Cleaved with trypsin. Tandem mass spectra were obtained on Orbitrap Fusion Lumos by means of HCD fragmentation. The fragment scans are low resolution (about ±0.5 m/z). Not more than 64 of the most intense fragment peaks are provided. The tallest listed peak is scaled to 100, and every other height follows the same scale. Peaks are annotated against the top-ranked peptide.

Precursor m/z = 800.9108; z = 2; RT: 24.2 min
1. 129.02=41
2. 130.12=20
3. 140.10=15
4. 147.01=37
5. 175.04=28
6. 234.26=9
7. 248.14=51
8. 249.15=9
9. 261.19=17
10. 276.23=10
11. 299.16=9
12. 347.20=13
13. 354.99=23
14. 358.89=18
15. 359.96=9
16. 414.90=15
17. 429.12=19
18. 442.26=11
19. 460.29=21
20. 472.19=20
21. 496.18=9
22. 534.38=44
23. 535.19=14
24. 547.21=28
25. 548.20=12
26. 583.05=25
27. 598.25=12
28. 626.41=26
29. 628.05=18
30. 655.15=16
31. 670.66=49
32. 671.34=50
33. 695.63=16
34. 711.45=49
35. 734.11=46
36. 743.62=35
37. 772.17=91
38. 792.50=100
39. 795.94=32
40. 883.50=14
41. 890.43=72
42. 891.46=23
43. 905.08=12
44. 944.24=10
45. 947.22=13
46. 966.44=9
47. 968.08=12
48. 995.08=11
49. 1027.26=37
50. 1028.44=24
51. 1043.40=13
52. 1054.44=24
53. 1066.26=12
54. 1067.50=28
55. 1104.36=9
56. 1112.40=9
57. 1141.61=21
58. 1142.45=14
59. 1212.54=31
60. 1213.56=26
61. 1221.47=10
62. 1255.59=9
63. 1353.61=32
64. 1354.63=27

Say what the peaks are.
890.43: y8; 248.14: y2; 711.45: b6; 670.66: y12++; 129.02: y1-H2O; 147.01: y1; 1027.26: y9; 1353.61: b12; 1212.54: y11; 547.21: y5; 1354.63: b12 13C; 1213.56: y11 13C; 1054.44: b9; 1028.44: y9 13C; 891.46: y8 13C; 460.29: b4; 1141.61: y10; 261.19: b2; 1142.45: y10 13C; 347.20: y3; 548.20: y5 13C; 442.26: b4-H2O

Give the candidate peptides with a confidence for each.
IFKANHPMDAEVTK (99%)

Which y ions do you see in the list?
y1, y2, y3, y5, y8, y9, y10, y11 and y12.

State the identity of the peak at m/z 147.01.
m/z 147.01 is labelled y1, which refers to the last residue (K), charge 1+.